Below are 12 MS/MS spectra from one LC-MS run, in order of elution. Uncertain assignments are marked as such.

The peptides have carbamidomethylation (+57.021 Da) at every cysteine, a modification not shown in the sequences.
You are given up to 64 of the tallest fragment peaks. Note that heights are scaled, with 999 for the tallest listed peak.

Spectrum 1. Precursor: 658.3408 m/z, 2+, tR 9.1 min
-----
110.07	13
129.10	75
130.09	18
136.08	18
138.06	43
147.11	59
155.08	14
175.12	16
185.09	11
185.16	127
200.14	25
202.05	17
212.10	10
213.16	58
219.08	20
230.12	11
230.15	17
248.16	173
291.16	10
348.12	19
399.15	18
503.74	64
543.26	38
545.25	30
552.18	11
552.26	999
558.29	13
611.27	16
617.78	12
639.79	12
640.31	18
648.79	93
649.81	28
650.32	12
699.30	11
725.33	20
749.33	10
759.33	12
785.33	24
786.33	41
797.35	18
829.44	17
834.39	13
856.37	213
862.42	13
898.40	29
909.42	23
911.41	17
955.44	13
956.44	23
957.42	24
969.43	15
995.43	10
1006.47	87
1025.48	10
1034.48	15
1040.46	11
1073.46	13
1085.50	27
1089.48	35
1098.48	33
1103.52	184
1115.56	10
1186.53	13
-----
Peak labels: y1+ +K = 147.11 | y2+ +T = 248.16 | y8+ = 909.42 | y9+ +P = 1006.47 | y9++ = 503.74 | y10+ +P = 1103.52 | y10++ = 552.26 | b2+ +VI = 213.16 | y1-H2O+ = 129.10 | y1-NH3+ = 130.09 | y2-H2O+ = 230.15 | y10-H2O++ = 543.26 | a2+ = 185.16
Proposed peptide: VIPPTQESTDTK
Reliability: highly likely, 90%
PTMs: none | Formula: C56H94N14O22

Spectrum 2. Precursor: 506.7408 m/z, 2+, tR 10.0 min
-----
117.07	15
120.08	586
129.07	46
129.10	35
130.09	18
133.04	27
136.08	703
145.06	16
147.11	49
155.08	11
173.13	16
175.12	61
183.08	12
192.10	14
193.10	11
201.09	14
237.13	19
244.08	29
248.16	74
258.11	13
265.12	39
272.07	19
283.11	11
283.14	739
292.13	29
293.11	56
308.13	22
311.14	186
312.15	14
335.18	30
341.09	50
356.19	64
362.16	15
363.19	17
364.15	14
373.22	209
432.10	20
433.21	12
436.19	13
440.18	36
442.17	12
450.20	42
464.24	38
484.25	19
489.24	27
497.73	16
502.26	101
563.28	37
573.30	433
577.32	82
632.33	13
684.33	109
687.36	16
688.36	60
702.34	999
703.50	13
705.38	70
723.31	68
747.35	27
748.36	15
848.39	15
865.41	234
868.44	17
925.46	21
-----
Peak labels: y1+ +R = 175.12 | y3+ +PT = 373.22 | y4+ +E = 502.26 | y5+ +A = 573.30 | y6+ +E = 702.34 | y7+ +Y = 865.41 | y7++ = 433.21 | b2+ +FY = 311.14 | b3+ +E = 440.18 | y3-NH3+ = 356.19 | y4-H2O+ = 484.25 | y6-H2O+ = 684.33 | a2+ = 283.14 | p-H2O++ = 497.73 | int(EA-H2O) = 183.08 | int(EA) = 201.09 | int(YE-CO) = 265.12 | int(YE) = 293.11 | int(YEA) = 364.15 | imm. F = 120.08 | imm. Y = 136.08
Proposed peptide: FYEAEPTR
Reliability: almost certain, 99%
PTMs: none | Formula: C46H65N11O15
Another precursor seems to contribute: SGYQLTDTK [z=2] - b2+ = 145.06 | y1+ = 147.11 | y2+ = 248.16 | b3+ = 308.13 | y3+ = 363.19 | b4+ = 436.19 | y4+ = 464.24 | y5+ = 577.32 | y6+ = 705.38 | y7+ = 868.44 | y8+ = 925.46

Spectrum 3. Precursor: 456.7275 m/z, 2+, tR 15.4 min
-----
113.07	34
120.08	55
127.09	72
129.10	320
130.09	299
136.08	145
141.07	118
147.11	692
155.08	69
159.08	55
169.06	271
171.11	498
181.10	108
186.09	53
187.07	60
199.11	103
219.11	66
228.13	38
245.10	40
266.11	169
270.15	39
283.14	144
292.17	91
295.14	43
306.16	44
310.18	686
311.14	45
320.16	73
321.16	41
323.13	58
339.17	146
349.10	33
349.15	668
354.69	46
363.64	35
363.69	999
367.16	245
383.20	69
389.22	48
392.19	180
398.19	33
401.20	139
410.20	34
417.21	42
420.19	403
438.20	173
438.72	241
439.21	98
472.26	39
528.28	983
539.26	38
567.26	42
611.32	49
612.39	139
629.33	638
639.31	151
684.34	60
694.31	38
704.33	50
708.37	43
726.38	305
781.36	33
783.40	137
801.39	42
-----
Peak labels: y1+ +K = 147.11 | y2+ +Y = 310.18 | y4+ +AF = 528.28 | y5+ +T = 629.33 | y6+ +P = 726.38 | y6++ = 363.69 | y7+ +G = 783.40 | b2+ +EG = 187.07 | y1-H2O+ = 129.10 | y1-NH3+ = 130.09 | y2-H2O+ = 292.17 | y5-H2O+ = 611.32 | y5-H2O++ = 306.16 | y6-H2O+ = 708.37 | y6-H2O++ = 354.69 | y7-H2O++ = 383.20 | b2-H2O+ = 169.06 | b3-H2O+ = 266.11 | b4-H2O+ = 367.16 | b5-H2O+ = 438.20 | a2+ = 159.08 | int(GP-CO) = 127.09 | int(GP) = 155.08 | int(PT-CO) = 171.11 | int(PT-H2O) = 181.10 | int(PT) = 199.11 | int(AF) = 219.11 | int(PTA) = 270.15 | int(FY-CO) = 283.14 | int(FY) = 311.14 | int(TAF) = 320.16 | int(PTAF) = 417.21 | imm. F = 120.08 | imm. Y = 136.08
Proposed peptide: EGPTAFYK
Reliability: almost certain, 99%
PTMs: none | Formula: C43H61N9O13

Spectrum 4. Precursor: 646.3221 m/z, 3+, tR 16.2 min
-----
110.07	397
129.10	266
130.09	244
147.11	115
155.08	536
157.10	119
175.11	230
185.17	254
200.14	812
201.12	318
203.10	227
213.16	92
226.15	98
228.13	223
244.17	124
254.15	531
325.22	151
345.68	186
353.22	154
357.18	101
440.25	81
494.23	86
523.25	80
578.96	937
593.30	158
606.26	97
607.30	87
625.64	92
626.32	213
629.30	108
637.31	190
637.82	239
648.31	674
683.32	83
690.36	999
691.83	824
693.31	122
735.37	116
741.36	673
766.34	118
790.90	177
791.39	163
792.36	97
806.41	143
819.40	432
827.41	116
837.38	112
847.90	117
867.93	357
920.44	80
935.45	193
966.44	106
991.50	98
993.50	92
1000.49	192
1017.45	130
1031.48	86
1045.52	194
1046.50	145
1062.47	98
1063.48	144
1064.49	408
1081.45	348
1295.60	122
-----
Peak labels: y5+ = 593.30 | y6+ +P = 690.36 | y6++ = 345.68 | y7+ +H = 827.41 | y11+ = 1295.60 | y11++ = 648.31 | y12++ +S = 691.83 | y13++ +V = 741.36 | y14++ +V = 790.90 | y15++ +G = 819.40 | y16++ +P = 867.93 | y16+++ = 578.96 | b2+ +TT = 203.10 | b4+ +PG = 357.18 | y12-NH3++ = 683.32 | a2+ = 175.11 | int(PGV) = 254.15 | int(PGVV) = 353.22 | int(PGVVS) = 440.25 | int(PENQH) = 606.26 | imm. H = 110.07
Proposed peptide: TTPGVVSPENQHPPYTGR
Reliability: almost certain, 99%
PTMs: none | Formula: C84H129N25O28

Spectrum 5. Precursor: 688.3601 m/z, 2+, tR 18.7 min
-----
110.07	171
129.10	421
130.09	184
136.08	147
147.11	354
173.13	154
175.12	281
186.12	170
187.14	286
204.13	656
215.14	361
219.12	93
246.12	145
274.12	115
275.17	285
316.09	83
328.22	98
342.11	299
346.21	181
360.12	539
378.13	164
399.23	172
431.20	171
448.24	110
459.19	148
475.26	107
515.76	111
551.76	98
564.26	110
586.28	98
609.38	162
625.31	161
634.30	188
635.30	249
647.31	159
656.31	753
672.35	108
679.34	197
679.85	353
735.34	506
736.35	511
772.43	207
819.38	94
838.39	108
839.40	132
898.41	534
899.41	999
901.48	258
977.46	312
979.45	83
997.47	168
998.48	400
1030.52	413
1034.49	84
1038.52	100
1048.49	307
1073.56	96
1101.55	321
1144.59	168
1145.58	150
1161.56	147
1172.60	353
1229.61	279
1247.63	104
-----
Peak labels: y1+ +K = 147.11 | y2+ +G = 204.13 | y3+ +A = 275.17 | y4+ +A = 346.21 | y5+ +E = 475.26 | b3+ +RLE = 399.23 | b5+ +PL = 609.38 | b6+ +Y = 772.43 | b7+ +E = 901.48 | b8+ +E = 1030.52 | b8++ = 515.76 | b9+ +A = 1101.55 | b10+ +A = 1172.60 | b11+ +G = 1229.61 | y1-H2O+ = 129.10 | y1-NH3+ = 130.09 | y2-H2O+ = 186.12 | y6-H2O+ = 586.28 | a9+ = 1073.56 | a10+ = 1144.59 | p-NH3++ = 679.85 | imm. Y = 136.08
Proposed peptide: RLEPLYEEAAGK
Reliability: highly likely, 90%
PTMs: none | Formula: C61H98N16O20

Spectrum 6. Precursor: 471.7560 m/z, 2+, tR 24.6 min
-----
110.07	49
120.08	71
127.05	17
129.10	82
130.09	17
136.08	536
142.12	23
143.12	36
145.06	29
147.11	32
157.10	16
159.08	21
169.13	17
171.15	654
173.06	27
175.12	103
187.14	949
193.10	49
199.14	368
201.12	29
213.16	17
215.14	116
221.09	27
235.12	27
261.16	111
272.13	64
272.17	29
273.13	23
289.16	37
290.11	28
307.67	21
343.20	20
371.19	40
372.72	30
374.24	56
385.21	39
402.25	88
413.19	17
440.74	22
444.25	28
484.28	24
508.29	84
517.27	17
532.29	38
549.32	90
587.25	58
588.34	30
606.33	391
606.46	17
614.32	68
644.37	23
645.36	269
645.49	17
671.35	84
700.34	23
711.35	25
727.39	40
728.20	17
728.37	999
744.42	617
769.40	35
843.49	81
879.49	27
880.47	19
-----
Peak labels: y1+ +R = 175.12 | y4+ +GYI = 508.29 | y5+ +Y = 671.35 | y6+ +G = 728.37 | b2+ +TI = 215.14 | b3+ +G = 272.17 | y6-NH3+ = 711.35 | a2+ = 187.14 | int(GY-CO) = 193.10 | int(GY) = 221.09 | imm. Y = 136.08
Proposed peptide: TIGYGYIR
Reliability: more likely than not, 80%
Competing matches: anything else - less likely, 20%
Another precursor seems to contribute: VVVGDVLNK [z=2] - y1+ = 147.11 | b2+ = 199.14 | y2+ = 261.16 | y3+ = 374.24 | y5+ = 588.34 | y6+ = 645.36 | y7+ = 744.42

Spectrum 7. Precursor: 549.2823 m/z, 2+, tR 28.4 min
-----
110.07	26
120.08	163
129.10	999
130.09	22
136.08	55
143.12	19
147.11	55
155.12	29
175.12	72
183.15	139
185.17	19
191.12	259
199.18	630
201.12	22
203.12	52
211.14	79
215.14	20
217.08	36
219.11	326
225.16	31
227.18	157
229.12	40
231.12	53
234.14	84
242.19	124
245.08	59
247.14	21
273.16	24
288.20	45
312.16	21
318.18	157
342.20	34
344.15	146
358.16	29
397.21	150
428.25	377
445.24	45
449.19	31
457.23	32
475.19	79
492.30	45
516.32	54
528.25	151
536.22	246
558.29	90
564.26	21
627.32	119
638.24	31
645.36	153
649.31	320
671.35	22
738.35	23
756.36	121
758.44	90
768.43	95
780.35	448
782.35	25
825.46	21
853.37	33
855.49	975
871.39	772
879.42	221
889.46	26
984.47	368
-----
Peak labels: y1+ +K = 147.11 | y2+ +S = 234.14 | y3+ +Y = 397.21 | y4+ +M = 528.25 | y5+ +V = 627.32 | y6+ +E = 756.36 | y7+ +D = 871.39 | y8+ +L = 984.47 | b2+ +IL = 227.18 | b3+ +D = 342.20 | y1-H2O+ = 129.10 | y1-NH3+ = 130.09 | y6-H2O+ = 738.35 | y7-H2O+ = 853.37 | a2+ = 199.18 | int(DEV) = 344.15 | int(LDE) = 358.16 | int(LDEV) = 457.23 | int(DEVM) = 475.19 | imm. Y = 136.08
Proposed peptide: ILDEVMYSK
Reliability: almost certain, 99%
PTMs: none | Formula: C49H80N10O16S

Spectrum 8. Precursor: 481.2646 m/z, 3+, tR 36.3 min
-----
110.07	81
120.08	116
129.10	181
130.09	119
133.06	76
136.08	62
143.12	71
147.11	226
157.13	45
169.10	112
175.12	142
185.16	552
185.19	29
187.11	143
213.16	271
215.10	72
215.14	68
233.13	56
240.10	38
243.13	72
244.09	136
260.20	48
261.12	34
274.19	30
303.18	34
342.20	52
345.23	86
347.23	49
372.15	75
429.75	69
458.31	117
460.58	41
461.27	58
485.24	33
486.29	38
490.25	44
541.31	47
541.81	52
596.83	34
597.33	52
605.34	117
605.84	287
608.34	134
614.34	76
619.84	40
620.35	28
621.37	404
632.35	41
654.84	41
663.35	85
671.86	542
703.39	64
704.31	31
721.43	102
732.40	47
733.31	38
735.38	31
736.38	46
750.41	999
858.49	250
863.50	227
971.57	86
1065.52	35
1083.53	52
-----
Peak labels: y1+ +K = 147.11 | y2+ +L = 260.20 | y3+ +S = 347.23 | y4+ +N = 461.27 | y5+ +F = 608.34 | y6+ +I = 721.43 | y7+ +H = 858.49 | y7++ = 429.75 | y8+ +L = 971.57 | y8++ = 486.29 | y10++ +QQ = 614.34 | y11++ +D = 671.86 | b2+ +VD = 215.10 | y1-H2O+ = 129.10 | y1-NH3+ = 130.09 | y9-H2O++ = 541.31 | y9-NH3++ = 541.81 | y10-H2O++ = 605.34 | y10-NH3++ = 605.84 | y11-NH3++ = 663.35 | a2+ = 187.11 | int(DQQ) = 372.15 | imm. H = 110.07 | imm. F = 120.08
Proposed peptide: VDQQLHIFNSLK
Reliability: almost certain, 99%
PTMs: none | Formula: C65H104N18O19
Another precursor seems to contribute: VLEYLAVR [z=2] - y1+ = 175.12 | b2+ = 213.16 | y2+ = 274.19 | b3+ = 342.20 | y3+ = 345.23 | y4+ = 458.31 | y5+ = 621.37 | y6+ = 750.41 | y7+ = 863.50

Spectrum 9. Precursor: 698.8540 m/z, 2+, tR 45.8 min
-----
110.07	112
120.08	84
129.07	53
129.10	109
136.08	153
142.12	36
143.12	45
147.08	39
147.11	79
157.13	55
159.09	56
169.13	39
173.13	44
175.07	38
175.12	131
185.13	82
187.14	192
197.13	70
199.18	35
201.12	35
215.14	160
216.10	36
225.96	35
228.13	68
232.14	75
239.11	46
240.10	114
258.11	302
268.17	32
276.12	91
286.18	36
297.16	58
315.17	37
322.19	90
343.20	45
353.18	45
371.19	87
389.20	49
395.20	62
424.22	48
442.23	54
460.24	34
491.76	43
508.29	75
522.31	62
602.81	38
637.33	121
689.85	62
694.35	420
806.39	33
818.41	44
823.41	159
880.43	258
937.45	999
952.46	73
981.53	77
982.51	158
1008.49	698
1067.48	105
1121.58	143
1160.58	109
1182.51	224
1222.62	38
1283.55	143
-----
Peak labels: y1+ +R = 175.12 | y2+ +G = 232.14 | y3+ +Y = 395.20 | y4+ +L = 508.29 | y5+ +E = 637.33 | y6+ +G = 694.35 | y7+ +W = 880.43 | y8+ +G = 937.45 | y9+ +A = 1008.49 | y10+ +L = 1121.58 | y11+ +T = 1222.62 | b2+ +SS = 175.07 | b3+ +T = 276.12 | b4+ +L = 389.20 | b5+ +A = 460.24 | y11-H2O++ = 602.81 | b3-H2O+ = 258.11 | b4-H2O+ = 371.19 | b5-H2O+ = 442.23 | a2+ = 147.08 | int(AG) = 129.07 | int(LA-CO) = 157.13 | int(LA) = 185.13 | int(TL-CO) = 187.14 | int(TL-H2O) = 197.13 | int(TL) = 215.14 | int(TLA-H2O) = 268.17 | int(TLA) = 286.18 | int(TLAG) = 343.20 | imm. Y = 136.08 | imm. W = 159.09
Proposed peptide: SSTLAGWGELYGR
Reliability: highly likely, 90%
PTMs: none | Formula: C62H93N17O20 | From protein: Myotubularin-related protein 14 (MTMR14, A0A2U9BHL9) | Protein's organism: Scophthalmus maximus

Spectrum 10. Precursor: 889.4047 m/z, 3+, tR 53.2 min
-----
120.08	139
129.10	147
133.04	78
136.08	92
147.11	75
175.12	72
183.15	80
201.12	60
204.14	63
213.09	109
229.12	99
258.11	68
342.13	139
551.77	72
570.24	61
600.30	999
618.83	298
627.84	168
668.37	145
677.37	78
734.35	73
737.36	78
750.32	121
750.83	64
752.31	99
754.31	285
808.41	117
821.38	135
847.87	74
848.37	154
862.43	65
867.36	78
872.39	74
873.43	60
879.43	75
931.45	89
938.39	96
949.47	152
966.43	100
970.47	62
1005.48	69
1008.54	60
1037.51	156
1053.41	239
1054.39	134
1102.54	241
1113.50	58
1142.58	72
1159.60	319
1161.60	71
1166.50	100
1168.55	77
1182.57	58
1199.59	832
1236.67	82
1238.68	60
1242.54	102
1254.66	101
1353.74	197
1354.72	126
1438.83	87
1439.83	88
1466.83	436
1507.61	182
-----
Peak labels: y1+ +K = 147.11 | y6+ = 752.31 | y8+ +AD = 938.39 | y9+ +D = 1053.41 | y10+ +I = 1166.50 | y13+ +PDE = 1507.61 | y13++ = 754.31 | b7+ = 862.43 | b8+ +S = 949.47 | b10+ +PL = 1159.60 | y1-H2O+ = 129.10 | b8-H2O+ = 931.45 | b10-NH3+ = 1142.58 | int(PDE) = 342.13 | int(PDEID) = 570.24 | imm. Y = 136.08
Proposed peptide: KLDDYLNSPLPDEIDADSMEEEK
Reliability: highly likely, 90%
PTMs: none | Formula: C113H176N26O46S
Another precursor seems to contribute: LDVGSDVRPTLTVLPPSSEELQQGK [z=3] - y2+ = 204.14 | b2+ = 229.12 | y9+ = 1005.48 | y10+ = 1102.54 | y11+ = 1199.59 | b12+ = 1254.66 | b13+ = 1353.74 | b14+ = 1466.83

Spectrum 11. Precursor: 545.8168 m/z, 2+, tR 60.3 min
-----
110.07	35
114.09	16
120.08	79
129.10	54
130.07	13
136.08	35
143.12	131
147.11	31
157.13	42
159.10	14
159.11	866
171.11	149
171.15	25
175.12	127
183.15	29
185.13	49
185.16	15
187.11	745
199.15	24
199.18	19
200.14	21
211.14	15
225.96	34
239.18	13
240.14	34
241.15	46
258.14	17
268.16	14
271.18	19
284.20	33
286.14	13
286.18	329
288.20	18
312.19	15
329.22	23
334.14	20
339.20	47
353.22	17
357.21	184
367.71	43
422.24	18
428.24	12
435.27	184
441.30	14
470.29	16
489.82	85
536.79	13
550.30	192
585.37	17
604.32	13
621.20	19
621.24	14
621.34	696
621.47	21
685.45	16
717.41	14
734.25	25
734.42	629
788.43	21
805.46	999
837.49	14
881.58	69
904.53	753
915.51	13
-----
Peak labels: y1+ +R = 175.12 | y2+ +I = 288.20 | y3+ +F = 435.27 | y4+ +D = 550.30 | y5+ +A = 621.34 | y6+ +I = 734.42 | y6++ = 367.71 | y7+ +A = 805.46 | y8+ +V = 904.53 | b2+ +SV = 187.11 | b3+ +V = 286.18 | b4+ +A = 357.21 | b5+ +I = 470.29 | y2-NH3+ = 271.18 | y7-NH3+ = 788.43 | b3-H2O+ = 268.16 | b4-H2O+ = 339.20 | a2+ = 159.11 | a4+ = 329.22 | int(VA-CO) = 143.12 | int(AI-CO) = 157.13 | int(VA) = 171.11 | int(VV-CO) = 171.15 | int(AI) = 185.13 | int(VV) = 199.15 | int(VAI) = 284.20 | int(ADF) = 334.14 | imm. F = 120.08
Proposed peptide: SVVAIADFIR
Reliability: almost certain, 99%
PTMs: none | Formula: C50H83N13O14

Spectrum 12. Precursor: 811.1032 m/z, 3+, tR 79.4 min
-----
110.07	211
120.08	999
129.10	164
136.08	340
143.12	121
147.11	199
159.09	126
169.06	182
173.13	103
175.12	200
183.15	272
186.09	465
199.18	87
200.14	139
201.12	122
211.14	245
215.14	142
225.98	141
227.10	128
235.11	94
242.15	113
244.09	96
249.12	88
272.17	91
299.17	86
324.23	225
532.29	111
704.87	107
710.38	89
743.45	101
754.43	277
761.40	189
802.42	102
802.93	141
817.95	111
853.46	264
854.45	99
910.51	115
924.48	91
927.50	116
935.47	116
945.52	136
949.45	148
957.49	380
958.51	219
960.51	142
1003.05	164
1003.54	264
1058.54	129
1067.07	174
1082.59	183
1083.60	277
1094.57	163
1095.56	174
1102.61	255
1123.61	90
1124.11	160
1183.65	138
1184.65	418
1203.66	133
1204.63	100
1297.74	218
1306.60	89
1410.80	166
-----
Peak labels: y1+ +R = 175.12 | y8+ = 957.49 | y9+ +H = 1094.57 | y12++ +NSL = 704.87 | y13++ +I = 761.40 | y14++ +L = 817.95 | y15++ +A = 853.46 | y17++ +AI = 945.52 | y18++ +D = 1003.05 | y19++ +Q = 1067.07 | y20++ +I = 1123.61 | b2+ +GQ = 186.09 | b3+ +I = 299.17 | b9+ = 910.51 | y19-NH3++ = 1058.54 | b2-NH3+ = 169.06 | imm. H = 110.07 | y18++ 13C = 1003.54 | y20++ 13C = 1124.11
Proposed peptide: GQIQDAIALINSLHPELLDTNR
Reliability: almost certain, 99%
PTMs: none | Formula: C105H175N31O35

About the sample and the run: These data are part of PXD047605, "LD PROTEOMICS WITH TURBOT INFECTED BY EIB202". The sample material stems from Scophthalmus maximus. Experimental condition: material: liver lipid droplets; time: 48 hours post-injection; treatment: PBS injection (control). The sample was digested using trypsin. Measured on Q Exactive HF (HCD).